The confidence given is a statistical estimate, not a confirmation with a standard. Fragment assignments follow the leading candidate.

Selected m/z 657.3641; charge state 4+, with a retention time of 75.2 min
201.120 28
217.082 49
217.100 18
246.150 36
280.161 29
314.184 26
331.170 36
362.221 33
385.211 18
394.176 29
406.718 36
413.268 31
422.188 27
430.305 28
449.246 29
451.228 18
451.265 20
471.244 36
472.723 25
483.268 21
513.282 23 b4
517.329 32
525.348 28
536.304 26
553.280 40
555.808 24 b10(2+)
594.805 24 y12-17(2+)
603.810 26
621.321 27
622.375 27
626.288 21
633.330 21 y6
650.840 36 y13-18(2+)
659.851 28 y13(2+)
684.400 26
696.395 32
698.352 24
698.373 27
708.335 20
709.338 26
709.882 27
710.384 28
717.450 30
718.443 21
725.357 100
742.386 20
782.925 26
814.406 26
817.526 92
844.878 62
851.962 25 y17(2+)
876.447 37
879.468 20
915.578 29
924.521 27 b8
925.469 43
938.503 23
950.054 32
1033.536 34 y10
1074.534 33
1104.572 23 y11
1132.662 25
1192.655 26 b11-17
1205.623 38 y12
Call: LRENINALDAVVITAGTLESGDKAR (0.90)
Formula: C111H192N34O39; Monoisotopic mass: 2625.4086 Da; Bonds covered: 8 of 24; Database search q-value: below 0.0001; From protein: Outer membrane cobalamin receptor protein (SAMN05444388_102490, A0A1M5JE59); Residues: 94-118; Observed mass: 2625.427 Da; Order not shown by the fragments: L1-N4, I5-L8, D9-A10, G16-E19, S20-R25

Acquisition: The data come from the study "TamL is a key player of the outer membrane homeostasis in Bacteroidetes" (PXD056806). This sample is of Flavobacterium johnsoniae origin. Sample details: medium: CYE medium. Protein digestion was performed with trypsin. The measurements were made on timsTOF Pro.